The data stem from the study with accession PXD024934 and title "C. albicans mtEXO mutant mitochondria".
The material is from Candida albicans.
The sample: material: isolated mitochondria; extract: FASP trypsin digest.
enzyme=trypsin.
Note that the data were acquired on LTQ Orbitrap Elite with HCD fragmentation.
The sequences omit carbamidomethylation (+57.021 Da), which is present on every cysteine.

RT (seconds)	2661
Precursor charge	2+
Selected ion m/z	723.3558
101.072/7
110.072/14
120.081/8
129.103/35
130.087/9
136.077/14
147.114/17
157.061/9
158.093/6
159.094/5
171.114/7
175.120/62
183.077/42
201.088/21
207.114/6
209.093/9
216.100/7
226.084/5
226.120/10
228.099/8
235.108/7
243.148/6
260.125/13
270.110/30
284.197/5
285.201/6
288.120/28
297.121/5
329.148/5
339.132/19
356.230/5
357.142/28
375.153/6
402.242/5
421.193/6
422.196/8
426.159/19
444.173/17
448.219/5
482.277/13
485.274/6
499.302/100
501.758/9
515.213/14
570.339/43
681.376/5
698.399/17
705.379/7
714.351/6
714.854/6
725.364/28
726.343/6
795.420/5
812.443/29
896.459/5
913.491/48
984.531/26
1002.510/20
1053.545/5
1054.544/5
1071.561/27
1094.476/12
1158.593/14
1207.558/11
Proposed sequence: (ac)-SASSSATNQAPGGLR 99%
Error: +4.4 ppm | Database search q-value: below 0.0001 | Protein's organism: Candida albicans | Precursor neutral mass: 1444.697 Da
Annotated peaks: y5+ (499.302), y1+ (175.120), y9+ (913.491), y6+ (570.339), b2-H2O+ (183.077), b3-H2O+ (270.110), y8+ (812.443), b3+ (288.120), b4-H2O+ (357.142), y11+ (1071.561), y10+ (984.531), b2+ (201.088), y7+ (698.399), b5-H2O+ (444.173), y12+ (1158.593), b6-H2O+ (515.213), a3+ (260.125), y5-NH3+ (482.277), internal-APG (226.120), internal-TN (216.100), Imm-Q (101.072), internal-GL (171.114), y1-NH3+ (158.093), precursor-H2O++ isotope (714.854), b4+ (375.153), precursor-H2O++ (714.351), y11-NH3+ (1054.544), y8-NH3+ (795.420), y9-NH3+ (896.459), y11-H2O+ (1053.545), y7-NH3+ (681.376)